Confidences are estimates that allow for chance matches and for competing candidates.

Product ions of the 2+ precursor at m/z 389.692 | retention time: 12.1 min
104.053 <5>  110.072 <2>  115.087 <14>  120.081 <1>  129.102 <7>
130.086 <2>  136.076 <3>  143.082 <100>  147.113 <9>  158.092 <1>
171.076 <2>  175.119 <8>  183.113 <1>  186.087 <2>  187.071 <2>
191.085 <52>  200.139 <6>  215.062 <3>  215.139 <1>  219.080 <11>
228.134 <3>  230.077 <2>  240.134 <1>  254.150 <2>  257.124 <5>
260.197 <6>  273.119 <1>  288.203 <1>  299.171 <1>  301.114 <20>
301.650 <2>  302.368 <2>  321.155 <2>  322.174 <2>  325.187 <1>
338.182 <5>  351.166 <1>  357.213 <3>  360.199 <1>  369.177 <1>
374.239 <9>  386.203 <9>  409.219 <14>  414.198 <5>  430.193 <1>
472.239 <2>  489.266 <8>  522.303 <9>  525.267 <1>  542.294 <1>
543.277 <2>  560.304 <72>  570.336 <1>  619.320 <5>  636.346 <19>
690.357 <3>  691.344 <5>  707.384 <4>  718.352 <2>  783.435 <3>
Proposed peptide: SMADNLK (confidence 0.99)
Mods: none
Elemental formula: C31H55N9O12S
Calculated mass: 777.3691 Da
Share of listed intensity explained: 47%
Observed mass: 777.369 Da
Peak identities: y_5+ = 560.304, a_2+ = 191.085, int. ADN = 301.114, b_2+ = 219.080, y_3+ = 374.239, y_1+ = 147.113, y_4+ = 489.266, y_1-H2O+ = 129.102, y_2+ = 260.197, y_6+ = 691.344, imm M = 104.053, int. ADNL = 414.198, y_3-NH3+ = 357.213, y_1-NH3+ = 130.086, y_5-NH3+ = 543.277, y_4-NH3+ = 472.239, y_5-H2O+ = 542.294

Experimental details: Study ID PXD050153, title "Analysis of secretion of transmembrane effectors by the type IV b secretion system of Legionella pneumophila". Sample source (organism): Legionella pneumophila. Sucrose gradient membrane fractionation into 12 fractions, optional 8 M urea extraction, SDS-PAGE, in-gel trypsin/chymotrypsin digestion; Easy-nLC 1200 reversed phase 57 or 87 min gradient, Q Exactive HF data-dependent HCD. Enzyme: trypsin. Fragmentation: HCD.